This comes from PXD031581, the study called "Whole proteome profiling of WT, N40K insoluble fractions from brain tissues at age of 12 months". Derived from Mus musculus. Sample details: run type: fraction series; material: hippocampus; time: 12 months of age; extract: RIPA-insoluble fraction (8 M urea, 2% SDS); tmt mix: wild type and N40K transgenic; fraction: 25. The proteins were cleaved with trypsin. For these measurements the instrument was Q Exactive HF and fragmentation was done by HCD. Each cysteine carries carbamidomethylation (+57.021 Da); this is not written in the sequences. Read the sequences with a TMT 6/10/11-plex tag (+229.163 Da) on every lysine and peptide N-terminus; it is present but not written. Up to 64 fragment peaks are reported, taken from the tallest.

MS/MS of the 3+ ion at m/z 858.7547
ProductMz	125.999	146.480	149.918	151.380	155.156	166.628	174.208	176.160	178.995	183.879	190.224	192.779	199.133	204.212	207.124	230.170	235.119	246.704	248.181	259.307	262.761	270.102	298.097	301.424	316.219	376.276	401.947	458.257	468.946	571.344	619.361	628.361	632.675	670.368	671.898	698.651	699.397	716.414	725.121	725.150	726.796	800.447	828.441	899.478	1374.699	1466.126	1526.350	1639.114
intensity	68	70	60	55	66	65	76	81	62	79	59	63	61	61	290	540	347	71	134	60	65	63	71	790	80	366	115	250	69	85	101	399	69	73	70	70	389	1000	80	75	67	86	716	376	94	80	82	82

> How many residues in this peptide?
19 residues.

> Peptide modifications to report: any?
No, nothing to report.

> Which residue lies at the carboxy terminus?
K = lysine.

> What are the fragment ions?
ion	m/z
y4+	716.414
b6+	828.441
intact tag	230.170
b4+	628.361
b5+	699.397
b7+	899.478
y1+	376.276
int PH	235.119
int PH-CO	207.124
b2+	458.257
y3+	619.361
a6+	800.447
b3+	571.344
a1+	316.219
int CH	298.097
int CH-CO	270.102

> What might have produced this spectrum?
NNLGAEAPHQNGECHPNEK, probability 99%

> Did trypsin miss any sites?
It has none.

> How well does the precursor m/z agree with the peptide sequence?
The error is -0.9 ppm, given a calculated m/z of 858.7555.

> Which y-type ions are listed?
y1, y3 and y4.